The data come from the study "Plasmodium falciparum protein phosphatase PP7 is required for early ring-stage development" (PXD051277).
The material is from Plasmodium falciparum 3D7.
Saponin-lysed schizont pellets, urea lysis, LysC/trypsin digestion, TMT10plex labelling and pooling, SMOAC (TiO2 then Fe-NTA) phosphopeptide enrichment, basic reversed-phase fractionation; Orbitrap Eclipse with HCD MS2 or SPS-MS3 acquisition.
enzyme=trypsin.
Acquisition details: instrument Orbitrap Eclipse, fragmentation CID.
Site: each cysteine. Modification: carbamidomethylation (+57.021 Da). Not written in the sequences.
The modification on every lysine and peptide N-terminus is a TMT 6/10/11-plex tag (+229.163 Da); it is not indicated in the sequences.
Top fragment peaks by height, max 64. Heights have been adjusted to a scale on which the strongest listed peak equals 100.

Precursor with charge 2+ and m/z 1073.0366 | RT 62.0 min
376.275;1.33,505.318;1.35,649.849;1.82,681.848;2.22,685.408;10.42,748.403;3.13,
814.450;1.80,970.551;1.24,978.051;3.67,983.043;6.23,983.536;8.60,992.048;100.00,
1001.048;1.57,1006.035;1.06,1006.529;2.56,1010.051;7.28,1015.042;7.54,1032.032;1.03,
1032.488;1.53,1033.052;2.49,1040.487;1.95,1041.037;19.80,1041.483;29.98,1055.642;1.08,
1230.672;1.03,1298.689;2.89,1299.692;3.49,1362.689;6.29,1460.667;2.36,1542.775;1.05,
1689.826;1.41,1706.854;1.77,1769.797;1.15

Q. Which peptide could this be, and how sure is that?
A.
- IINDERIM[+15.9949]S[+79.9663]GGEEK [99%]

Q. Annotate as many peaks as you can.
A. y(1) = 376.275 | y(2) = 505.318 | y(5) = 748.403 | y(10) = 1460.667 | b(4) = 685.408 | b(5) = 814.450 | b(6) = 970.551 | b(8) = 1230.672 | b(13) = 1769.797 | y(10)-H3PO4 = 1362.689 | y(10)-H3PO4^2 = 681.848 | b(9)-H3PO4 = 1299.692 | b(12)-H3PO4 = 1542.775 | precursor-CH4SO^2 = 1041.037

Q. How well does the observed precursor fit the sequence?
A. That is an error of -0.2 ppm, since the calculated m/z is 1073.0368.